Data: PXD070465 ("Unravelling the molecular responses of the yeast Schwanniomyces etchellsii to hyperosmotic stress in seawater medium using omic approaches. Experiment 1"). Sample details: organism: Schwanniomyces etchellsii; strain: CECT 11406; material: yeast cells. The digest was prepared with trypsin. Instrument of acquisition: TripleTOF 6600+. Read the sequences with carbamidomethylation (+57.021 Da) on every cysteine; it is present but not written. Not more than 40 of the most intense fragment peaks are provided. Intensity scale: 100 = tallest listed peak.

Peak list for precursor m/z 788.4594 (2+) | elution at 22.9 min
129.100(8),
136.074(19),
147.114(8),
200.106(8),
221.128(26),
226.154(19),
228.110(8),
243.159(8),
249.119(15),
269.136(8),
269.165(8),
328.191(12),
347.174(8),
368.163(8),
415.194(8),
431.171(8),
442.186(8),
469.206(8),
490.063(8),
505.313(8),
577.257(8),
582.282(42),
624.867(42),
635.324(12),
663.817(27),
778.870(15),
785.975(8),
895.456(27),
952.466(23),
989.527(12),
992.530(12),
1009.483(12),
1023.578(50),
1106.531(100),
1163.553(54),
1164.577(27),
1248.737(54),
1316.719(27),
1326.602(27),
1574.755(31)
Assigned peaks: 328.191: b3 | 624.867: y11^2+ | 992.530: b9 | 1023.578: y9 | 1248.737: y11 | 1316.719: b12
Shortlist:
- DVIPKPEVNPNLKI: 90%
Modified residues: none
Elemental formula: C72H122N18O21
Monoisotopic mass: 1574.9032 Da
Share of listed intensity explained: 24%
Bonds covered: 4 of 13
Measured neutral mass: 1574.904 Da
Apparently also in the isolation window: TFYGPGGPYANFAGR (2+), giving 469.206: b4 | 635.324: y6 | 952.466: y9 | 1009.483: y10 | 1106.531: y11 | 1163.553: y12